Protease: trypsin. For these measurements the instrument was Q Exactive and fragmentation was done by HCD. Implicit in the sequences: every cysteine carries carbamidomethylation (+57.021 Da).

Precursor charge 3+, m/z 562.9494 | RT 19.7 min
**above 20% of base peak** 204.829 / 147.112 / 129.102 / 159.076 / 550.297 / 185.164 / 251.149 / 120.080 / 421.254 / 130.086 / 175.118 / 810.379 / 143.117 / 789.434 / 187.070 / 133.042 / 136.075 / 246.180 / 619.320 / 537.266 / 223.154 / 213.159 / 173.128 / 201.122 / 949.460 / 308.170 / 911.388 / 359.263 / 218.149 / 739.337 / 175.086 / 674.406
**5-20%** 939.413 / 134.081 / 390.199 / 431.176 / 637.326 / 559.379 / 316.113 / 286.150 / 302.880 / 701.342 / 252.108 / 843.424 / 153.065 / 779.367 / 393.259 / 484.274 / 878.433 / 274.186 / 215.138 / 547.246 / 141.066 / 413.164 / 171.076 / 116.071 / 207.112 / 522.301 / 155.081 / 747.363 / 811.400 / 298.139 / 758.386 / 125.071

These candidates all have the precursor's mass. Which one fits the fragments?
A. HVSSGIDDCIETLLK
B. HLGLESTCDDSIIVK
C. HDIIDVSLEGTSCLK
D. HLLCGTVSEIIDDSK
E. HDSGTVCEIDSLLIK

B, sequence HLGLESTCDDSIIVK.

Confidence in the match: secure
Annotated peaks:
147.112 → y1
129.102 → y1-H2O
550.297 → b5
251.149 → b2
421.254 → b4
130.086 → y1-NH3
789.434 → y7
133.042 → imm. C(cam)
246.180 → y2
619.320 → b6-H2O
223.154 → a2
949.460 → y8
308.170 → b3
359.263 → y3
674.406 → y6
431.176 → int(DDSI)
637.326 → b6
559.379 → y5
393.259 → a4
522.301 → a5